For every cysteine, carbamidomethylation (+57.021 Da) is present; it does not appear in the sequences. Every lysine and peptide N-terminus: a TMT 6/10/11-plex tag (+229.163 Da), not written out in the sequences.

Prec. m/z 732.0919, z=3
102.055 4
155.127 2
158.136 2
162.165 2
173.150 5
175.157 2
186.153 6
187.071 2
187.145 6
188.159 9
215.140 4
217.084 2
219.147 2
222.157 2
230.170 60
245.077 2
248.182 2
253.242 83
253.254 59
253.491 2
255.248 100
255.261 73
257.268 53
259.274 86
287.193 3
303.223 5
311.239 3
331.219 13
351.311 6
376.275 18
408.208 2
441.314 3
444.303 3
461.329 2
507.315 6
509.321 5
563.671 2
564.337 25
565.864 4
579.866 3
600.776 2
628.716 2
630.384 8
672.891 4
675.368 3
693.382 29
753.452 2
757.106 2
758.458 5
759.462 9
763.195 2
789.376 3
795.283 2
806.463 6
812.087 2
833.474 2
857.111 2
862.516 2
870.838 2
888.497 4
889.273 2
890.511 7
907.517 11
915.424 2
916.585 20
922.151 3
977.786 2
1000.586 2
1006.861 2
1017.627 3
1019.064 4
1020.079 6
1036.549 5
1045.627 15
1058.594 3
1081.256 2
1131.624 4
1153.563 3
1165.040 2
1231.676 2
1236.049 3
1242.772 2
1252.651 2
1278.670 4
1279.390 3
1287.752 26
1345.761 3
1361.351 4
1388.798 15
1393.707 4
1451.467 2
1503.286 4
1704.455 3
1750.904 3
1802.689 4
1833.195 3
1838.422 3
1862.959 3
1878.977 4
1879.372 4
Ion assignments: {"376.275": "y(1) +K", "507.315": "y(2) +M", "564.337": "y(3) +G", "693.382": "y(4) +E", "806.463": "y(5) +I", "907.517": "y(6) +T", "1036.549": "y(7) +E", "1278.670": "y(9) +EL", "1393.707": "y(10) +D", "331.219": "b(1) +T", "444.303": "b(2) +L", "916.585": "b(4) +KD", "1045.627": "b(5) +E", "579.866": "b(6)++ +L", "1287.752": "b(7) +E", "1388.798": "b(8) +T", "675.368": "y(4)-H2O", "1131.624": "y(8)-H2O", "303.223": "a(1)", "1017.627": "a(5)", "102.055": "imm. E", "230.170": "cleaved tag"}
Best match: TLKDELETIEGMK (confidence 0.99)
Mods: only the fixed ones; Elemental formula: C88[13C]12H171N18[15N]3O30S; Intensity explained: 29%; From protein: Chaperonin GroEL (MGAL_10B065034, A0A8B6GSX9); Species: Mytilus galloprovincialis; Residues whose order the peaks leave open: none

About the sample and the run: Biological source: Mytilus galloprovincialis. Sample conditions: material: oocytes; multiplexed conditions: seawater control, DMSO 1.5 M, ethylene glycol 1.5 M, each cryoprotectant with flash freezing or monitored slow freezing; fraction: 4. Peptides were produced with trypsin as the protease. The experiment used LTQ Orbitrap Elite as its mass spectrometer.